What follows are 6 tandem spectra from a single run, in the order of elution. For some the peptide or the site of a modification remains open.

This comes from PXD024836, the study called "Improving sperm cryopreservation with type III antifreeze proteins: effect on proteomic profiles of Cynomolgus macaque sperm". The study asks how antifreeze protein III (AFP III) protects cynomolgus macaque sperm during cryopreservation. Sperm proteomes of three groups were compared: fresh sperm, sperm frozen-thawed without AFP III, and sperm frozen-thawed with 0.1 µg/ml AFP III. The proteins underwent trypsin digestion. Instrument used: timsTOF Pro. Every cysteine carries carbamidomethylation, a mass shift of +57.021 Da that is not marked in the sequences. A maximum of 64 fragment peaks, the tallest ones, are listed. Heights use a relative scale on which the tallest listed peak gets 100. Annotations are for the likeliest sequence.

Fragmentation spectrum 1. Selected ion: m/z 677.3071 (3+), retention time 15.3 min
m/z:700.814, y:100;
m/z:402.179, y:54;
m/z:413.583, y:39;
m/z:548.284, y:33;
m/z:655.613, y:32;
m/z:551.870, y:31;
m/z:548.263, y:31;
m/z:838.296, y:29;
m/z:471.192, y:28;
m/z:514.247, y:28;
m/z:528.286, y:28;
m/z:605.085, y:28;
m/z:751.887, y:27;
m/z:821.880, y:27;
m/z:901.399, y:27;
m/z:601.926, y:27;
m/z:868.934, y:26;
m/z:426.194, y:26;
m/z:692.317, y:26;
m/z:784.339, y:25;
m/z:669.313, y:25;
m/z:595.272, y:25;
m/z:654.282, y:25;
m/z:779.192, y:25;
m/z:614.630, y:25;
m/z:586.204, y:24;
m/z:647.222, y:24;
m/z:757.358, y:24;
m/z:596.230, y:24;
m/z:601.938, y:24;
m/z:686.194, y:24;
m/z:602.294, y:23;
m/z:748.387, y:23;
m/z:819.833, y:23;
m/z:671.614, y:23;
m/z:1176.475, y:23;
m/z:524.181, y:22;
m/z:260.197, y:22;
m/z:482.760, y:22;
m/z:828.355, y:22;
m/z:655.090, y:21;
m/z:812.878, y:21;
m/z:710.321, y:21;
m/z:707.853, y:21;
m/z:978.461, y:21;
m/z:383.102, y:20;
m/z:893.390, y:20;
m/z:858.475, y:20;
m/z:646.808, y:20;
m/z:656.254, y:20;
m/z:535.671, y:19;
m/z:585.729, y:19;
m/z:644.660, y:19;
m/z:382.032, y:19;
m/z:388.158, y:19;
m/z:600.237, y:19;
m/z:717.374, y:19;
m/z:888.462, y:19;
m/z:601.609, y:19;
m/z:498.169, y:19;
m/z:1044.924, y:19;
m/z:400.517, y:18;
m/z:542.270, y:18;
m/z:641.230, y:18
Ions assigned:
260.197	y2
548.284	y4
692.317	y12-NH3^2
700.814	y12^2
748.387	y6
757.358	y13^2
812.878	y14-NH3^2
828.355	b7-NH3
901.399	y15^2
Candidate peptides:
1. VECQISQCGT(-18.01)HTVCQLK (less likely, 20%)
2. VECQIS(-18.01)QCGTHTVCQLK (less likely, 15%)
3. other (more likely than not, 65%)
Localization is not certain.
Measured neutral mass: 2028.899 Da

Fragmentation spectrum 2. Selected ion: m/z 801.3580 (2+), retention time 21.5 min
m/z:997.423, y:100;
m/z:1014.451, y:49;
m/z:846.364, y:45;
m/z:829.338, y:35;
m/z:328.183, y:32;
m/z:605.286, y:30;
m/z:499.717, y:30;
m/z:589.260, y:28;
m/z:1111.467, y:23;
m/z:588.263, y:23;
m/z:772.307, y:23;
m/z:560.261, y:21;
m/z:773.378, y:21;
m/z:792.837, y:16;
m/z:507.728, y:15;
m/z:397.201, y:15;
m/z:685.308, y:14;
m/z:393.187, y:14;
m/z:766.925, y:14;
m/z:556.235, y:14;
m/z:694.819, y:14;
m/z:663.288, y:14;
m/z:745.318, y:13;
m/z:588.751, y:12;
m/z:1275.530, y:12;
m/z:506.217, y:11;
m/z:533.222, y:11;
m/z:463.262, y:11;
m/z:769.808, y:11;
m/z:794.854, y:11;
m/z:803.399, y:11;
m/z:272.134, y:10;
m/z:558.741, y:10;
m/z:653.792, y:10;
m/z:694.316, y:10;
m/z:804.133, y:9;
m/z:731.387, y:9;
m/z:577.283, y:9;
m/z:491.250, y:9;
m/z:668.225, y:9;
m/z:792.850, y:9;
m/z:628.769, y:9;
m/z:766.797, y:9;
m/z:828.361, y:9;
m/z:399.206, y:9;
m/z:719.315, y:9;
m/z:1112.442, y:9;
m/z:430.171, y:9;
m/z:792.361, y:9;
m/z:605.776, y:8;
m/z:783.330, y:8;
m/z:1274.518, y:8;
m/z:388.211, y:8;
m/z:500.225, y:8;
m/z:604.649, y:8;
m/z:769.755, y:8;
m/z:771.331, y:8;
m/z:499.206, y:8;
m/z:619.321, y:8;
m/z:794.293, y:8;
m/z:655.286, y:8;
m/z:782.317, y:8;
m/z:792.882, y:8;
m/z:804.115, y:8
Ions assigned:
272.134	y2-H2O
328.183	b3
491.250	b4
499.206	y9-NH3^2
507.728	y9^2
533.222	y4
556.235	y10^2
560.261	a5
588.263	b5
628.769	y11-H2O^2
685.308	b6
694.316	y12^2
694.819	y12^2 iso1
771.331	y6-H2O
772.307	y6-NH3
792.361	precursor-H2O^2
792.850	precursor-NH3^2
828.361	y7-H2O
829.338	y7-NH3
846.364	y7
997.423	y9-NH3
1014.451	y9
1111.467	y10
1274.518	y11
1275.530	y11 iso1
Candidate peptides:
1. VDLYN(-17.03)PAGQQDQDR (less likely, 30%)
2. VDLYNPAGQ(-17.03)QDQDR (less likely, 20%)
3. VDLYNPAGQQ(-17.03)DQDR (less likely, 20%)
4. other (less likely, 30%)
Localization is not certain.
Measured neutral mass: 1600.701 Da

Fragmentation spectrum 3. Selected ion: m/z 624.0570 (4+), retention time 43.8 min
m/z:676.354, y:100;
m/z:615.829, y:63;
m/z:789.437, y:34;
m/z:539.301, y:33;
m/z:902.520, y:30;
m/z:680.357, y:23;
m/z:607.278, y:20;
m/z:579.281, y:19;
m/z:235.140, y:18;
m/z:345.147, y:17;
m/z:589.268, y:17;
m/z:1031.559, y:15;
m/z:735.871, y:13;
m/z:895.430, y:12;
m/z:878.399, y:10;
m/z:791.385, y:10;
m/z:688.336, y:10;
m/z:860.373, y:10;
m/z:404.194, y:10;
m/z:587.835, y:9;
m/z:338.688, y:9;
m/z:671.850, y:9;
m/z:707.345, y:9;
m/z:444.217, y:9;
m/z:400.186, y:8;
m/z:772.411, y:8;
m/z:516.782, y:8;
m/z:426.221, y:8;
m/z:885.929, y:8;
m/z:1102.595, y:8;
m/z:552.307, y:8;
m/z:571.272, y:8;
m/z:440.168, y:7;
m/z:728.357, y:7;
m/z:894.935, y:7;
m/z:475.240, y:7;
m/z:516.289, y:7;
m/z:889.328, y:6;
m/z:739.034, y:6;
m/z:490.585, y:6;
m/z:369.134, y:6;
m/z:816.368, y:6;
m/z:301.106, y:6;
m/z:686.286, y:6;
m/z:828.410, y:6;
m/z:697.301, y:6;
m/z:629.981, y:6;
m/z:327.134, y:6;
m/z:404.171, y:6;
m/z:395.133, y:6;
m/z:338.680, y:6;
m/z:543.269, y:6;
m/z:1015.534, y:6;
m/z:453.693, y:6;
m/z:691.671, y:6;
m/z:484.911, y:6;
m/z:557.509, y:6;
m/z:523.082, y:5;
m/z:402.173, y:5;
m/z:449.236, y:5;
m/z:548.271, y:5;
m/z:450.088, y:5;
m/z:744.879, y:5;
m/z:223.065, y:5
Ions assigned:
235.140	a2
338.680	y5^2
426.221	y3
444.217	int. VGTW
516.289	y8^2
539.301	y4
579.281	a5
589.268	b5-H2O
607.278	b5
615.829	y11^2
676.354	y5
680.357	y12^2
688.336	b6-H2O
691.671	y18^3
735.871	y13-NH3^2
772.411	y6-NH3
789.437	y6
828.410	y15-NH3^2
860.373	b8-H2O
878.399	b8
885.929	y16-NH3^2
902.520	y7
1031.559	y8
1102.595	y9
Candidate peptides:
1. YVGTWVN(+0.98)GQQEGAAELIHLNHR (more likely than not, 65%)
2. YVGTWVNGQQ(+0.98)EGAAELIHLNHR (less likely, 20%)
3. YVGTWVNGQQEGAAELIHLNHR at M+1 (less likely, 10%)
Measured neutral mass: 2492.199 Da

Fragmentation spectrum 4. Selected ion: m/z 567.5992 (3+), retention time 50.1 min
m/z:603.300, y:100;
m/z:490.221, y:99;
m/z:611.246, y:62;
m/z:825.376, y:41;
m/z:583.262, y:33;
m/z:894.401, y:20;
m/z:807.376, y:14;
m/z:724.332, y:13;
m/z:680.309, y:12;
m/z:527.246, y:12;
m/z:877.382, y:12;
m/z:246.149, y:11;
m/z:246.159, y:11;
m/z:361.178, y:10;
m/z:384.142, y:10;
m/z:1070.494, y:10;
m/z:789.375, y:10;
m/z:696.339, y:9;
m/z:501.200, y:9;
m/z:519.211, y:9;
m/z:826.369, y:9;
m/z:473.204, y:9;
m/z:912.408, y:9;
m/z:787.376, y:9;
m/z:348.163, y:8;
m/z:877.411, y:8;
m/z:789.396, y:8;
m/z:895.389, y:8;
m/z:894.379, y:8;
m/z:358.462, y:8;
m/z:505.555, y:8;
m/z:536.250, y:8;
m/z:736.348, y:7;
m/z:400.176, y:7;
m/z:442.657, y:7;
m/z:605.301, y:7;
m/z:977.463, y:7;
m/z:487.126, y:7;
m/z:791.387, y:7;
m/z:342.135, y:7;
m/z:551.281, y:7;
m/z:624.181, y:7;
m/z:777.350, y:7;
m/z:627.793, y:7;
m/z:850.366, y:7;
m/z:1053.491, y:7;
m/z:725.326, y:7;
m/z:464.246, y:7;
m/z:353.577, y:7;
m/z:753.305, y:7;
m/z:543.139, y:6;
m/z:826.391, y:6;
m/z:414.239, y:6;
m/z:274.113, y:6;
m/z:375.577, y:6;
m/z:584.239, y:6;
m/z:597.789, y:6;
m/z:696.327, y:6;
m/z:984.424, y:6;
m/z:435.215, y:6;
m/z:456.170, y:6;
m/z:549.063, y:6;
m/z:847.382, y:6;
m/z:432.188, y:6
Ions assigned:
246.159	y2
274.113	int. SW
342.135	b3-H2O
361.178	y3
490.221	y4
603.300	y5
605.301	y10-H2O^2
611.246	b5
696.339	a6
724.332	b6
736.348	y12-NH3^2
789.396	y6
807.376	b7-H2O
825.376	b7
894.401	b8-H2O
895.389	b8-NH3
912.408	b8
977.463	y8
Candidate peptides:
1. (-18.01)-ETFNHLTSWLEDAR (about even, 55%)
2. other (about even, 45%)
Measured neutral mass: 1699.776 Da

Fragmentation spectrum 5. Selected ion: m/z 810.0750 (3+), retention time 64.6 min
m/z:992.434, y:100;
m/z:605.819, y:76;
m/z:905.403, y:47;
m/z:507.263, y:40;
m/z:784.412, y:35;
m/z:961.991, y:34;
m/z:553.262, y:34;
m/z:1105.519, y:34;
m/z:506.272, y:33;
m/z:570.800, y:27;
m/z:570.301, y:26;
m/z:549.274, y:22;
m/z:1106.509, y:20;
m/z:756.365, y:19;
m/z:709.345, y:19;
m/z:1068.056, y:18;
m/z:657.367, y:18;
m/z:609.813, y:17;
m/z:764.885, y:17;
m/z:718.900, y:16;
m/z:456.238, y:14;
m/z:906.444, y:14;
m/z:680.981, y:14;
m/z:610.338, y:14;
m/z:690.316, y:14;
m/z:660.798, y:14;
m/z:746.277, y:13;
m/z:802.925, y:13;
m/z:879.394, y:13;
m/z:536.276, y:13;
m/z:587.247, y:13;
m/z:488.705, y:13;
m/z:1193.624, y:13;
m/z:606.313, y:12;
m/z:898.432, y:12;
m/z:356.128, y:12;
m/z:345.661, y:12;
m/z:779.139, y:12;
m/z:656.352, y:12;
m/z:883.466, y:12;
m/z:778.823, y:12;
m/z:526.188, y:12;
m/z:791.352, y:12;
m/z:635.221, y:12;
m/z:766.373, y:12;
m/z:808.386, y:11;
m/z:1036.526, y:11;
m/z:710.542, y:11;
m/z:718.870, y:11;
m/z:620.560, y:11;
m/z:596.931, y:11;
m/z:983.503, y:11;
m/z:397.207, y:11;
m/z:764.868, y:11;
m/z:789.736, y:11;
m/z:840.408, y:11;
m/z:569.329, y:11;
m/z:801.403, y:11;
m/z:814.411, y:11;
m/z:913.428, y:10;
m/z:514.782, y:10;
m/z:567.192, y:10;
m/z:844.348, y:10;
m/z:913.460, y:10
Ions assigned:
345.661	y6-NH3^2
456.238	int. LDIN
506.272	y4
553.262	y10^2
569.329	b5
609.813	y11^2
656.352	b6
690.316	y6-NH3
709.345	y13^2
764.868	y14-NH3^2
784.412	b7
791.352	y7-NH3
808.386	y7
814.411	y15-NH3^2
905.403	y8
992.434	y9
1105.519	y10
Candidate peptides:
1. ILDINSQVQQALLSD(-18.01)TSNPAYR (less likely, 35%)
2. other (more likely than not, 65%)
Measured neutral mass: 2427.203 Da

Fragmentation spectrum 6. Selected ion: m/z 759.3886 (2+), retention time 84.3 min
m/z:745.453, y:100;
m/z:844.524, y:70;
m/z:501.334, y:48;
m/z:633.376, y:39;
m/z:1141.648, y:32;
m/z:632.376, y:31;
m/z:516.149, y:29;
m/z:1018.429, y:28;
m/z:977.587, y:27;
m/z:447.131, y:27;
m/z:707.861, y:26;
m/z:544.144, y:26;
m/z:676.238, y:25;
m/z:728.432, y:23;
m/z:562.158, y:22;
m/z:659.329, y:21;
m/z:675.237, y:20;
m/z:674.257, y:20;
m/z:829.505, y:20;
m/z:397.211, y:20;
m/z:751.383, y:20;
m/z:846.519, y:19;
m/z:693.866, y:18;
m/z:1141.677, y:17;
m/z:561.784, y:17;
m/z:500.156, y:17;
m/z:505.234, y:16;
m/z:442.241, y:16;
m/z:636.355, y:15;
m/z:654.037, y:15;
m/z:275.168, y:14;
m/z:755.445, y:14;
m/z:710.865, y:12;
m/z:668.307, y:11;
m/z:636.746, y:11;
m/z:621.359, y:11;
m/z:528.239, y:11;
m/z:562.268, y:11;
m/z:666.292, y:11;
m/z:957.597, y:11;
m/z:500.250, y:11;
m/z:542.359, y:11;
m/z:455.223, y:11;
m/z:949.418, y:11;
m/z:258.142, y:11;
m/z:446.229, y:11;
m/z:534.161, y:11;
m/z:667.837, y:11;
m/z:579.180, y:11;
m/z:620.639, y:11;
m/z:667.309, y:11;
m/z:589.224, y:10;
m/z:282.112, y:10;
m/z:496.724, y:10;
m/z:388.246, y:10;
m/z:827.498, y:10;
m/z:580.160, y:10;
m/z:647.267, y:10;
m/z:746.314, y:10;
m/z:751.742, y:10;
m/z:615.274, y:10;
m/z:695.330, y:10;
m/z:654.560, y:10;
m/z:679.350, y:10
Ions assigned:
258.142	y2-NH3
275.168	y2
447.131	b4
501.334	y4
544.144	b5-NH3
632.376	y5
636.355	y11-H2O^2
674.257	b6
693.866	y12^2
728.432	y6-NH3
745.453	y6
827.498	y7-NH3
844.524	y7
957.597	y8
1141.648	y10-NH3
Candidate peptides:
1. MD(-18.01)MSNIVLMLIQK (about even, 45%)
2. MDMS(-18.01)NIVLMLIQK (less likely, 30%)
3. other (less likely, 25%)
Localization is not certain.
Measured neutral mass: 1516.763 Da